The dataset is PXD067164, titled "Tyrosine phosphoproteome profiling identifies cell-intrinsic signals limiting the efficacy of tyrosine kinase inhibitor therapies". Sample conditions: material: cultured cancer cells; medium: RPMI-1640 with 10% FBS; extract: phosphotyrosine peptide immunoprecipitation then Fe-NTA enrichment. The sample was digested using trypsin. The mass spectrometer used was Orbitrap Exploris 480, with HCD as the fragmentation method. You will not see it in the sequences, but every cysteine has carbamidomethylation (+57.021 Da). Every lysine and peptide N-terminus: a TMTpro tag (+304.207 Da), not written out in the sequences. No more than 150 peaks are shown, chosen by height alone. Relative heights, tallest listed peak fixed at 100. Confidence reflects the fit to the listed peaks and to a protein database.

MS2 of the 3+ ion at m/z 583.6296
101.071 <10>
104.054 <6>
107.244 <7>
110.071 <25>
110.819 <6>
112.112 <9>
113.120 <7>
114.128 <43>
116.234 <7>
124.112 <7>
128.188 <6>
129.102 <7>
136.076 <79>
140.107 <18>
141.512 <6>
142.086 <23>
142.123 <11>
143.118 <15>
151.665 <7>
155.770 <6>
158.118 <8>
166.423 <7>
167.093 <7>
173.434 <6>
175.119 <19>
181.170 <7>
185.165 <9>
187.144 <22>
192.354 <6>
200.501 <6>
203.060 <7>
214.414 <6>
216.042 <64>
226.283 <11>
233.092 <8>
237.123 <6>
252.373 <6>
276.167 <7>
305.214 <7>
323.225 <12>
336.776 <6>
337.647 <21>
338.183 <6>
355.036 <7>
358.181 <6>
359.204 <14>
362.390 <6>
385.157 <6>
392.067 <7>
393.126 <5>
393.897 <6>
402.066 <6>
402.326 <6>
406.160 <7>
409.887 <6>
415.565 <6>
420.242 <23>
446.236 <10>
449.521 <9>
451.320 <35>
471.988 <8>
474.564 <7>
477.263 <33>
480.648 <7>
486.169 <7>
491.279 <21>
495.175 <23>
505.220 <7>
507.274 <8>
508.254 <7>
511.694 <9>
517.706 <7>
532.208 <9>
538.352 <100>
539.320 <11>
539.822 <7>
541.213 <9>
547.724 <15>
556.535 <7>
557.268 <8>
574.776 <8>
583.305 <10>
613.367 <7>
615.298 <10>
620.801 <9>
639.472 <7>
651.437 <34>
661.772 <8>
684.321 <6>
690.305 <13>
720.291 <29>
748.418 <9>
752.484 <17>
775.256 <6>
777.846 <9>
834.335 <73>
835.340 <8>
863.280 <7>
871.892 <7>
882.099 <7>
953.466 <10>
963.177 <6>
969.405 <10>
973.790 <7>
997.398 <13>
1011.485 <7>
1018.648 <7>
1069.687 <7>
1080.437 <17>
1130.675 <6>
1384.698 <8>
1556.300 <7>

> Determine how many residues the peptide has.
Residues: 9.

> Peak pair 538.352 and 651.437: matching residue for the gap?
Spacing 113.085 -> leucine or isoleucine (L/I), residue mass 113.084.

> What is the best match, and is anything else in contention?
DGY[+79.9663]NYTLSK [0.99]

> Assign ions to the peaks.
538.352 (y2) | 136.076 (Y immonium) | 834.335 (b4) | 216.042 (Y(ph) immonium) | 451.320 (y1) | 651.437 (y3) | 477.263 (b2) | 720.291 (b3) | 420.242 (b1) | 752.484 (y4) | 1080.437 (b6-18) | 997.398 (b5) | 969.405 (a5) | 835.340 (b4+i) | 305.214 (cleaved tag)

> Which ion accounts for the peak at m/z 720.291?
m/z 720.291 is identified as b3, representing the first 3 residues (DGY), charge 1+.

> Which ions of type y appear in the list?
y1, y2, y3 and y4.